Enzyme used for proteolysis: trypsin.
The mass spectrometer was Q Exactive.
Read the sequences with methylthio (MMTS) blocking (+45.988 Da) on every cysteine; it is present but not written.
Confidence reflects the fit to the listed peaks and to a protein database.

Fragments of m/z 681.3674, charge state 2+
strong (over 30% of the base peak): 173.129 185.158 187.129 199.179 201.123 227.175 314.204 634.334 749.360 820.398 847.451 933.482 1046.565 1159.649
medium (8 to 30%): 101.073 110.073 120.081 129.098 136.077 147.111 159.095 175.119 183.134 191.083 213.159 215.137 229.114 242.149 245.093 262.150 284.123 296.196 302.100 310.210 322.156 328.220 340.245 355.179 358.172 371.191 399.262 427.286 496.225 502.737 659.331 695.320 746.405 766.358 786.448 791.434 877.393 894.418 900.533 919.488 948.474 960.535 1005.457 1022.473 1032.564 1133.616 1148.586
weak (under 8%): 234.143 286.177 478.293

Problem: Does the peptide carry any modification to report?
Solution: No, there is none to report.

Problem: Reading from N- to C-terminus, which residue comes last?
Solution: That is lysine (K).

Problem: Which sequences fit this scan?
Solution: LLIQQAAQCLSK [99%]

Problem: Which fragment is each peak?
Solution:
147.111 y_1+
199.179 a_2+
227.175 b_2+
234.143 y_2+
496.225 y_4+
502.737 y_9-H2O++
695.320 y_6+
766.358 y_7+
877.393 y_8-NH3+
894.418 y_8+
1005.457 y_9-NH3+
1022.473 y_9+

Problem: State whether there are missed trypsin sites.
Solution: Zero.